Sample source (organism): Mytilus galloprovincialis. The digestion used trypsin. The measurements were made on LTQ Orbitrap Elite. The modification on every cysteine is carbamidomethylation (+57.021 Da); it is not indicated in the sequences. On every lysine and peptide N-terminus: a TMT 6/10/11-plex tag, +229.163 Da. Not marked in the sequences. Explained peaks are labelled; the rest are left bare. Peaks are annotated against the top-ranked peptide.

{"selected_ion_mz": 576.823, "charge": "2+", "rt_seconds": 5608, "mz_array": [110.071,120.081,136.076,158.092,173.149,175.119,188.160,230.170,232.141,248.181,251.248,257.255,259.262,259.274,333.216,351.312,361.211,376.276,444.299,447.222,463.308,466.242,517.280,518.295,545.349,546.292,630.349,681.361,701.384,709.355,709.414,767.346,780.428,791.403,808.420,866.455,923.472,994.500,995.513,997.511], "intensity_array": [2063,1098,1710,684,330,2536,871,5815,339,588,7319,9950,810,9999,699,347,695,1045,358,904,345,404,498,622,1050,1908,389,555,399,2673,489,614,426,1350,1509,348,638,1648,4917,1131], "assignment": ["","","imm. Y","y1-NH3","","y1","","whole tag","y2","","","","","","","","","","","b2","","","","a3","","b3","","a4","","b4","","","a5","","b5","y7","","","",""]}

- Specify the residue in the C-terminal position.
  Arginine, R.

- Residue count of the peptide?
  8 residues.

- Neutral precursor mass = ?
  By the relation M = (m/z − 1.00728) × 2, M is 1151.631 Da.

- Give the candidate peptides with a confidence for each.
  1. GCVYVLGR - 0.99

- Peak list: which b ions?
  b2, b3, b4 and b5.

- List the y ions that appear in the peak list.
  y1, y2 and y7.

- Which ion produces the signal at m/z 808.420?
  m/z 808.420 is identified as b5, representing the first 5 residues (GCVYV), charge 1+.